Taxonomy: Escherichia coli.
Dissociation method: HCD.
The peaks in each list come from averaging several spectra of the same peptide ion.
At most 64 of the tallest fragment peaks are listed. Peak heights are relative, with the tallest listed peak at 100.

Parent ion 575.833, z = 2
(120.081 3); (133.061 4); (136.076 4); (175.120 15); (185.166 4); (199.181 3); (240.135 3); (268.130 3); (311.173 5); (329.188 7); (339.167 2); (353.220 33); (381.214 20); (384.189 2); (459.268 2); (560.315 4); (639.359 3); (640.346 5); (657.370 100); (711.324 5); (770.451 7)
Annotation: 175.120 y1 +R, 459.268 y4 +ANV, 560.315 y5 +T, 657.370 y6 +P, 329.188 y6 2+, 770.451 y7 +I, 268.130 b3 +Q[Gln->pyro-Glu]GV, 381.214 b4 +I, 639.359 y6-H2O, 640.346 y6-NH3, 240.135 a3, 353.220 a4, 384.189 internal PTAN
Likeliest peptide: Q[Gln->pyro-Glu]GVIIPTANVR
Certainty: firm
Modified residues: cyclisation to pyroglutamate on Q1 | Elemental formula: C51H87N15O15 | Theoretical neutral mass: 1149.6506 Da | Share of listed intensity explained: 87% | Backbone bonds with an ion: 6 of 10 | Species: Escherichia coli | Order not fixed by the main ion series: Q1-V3, A8-V10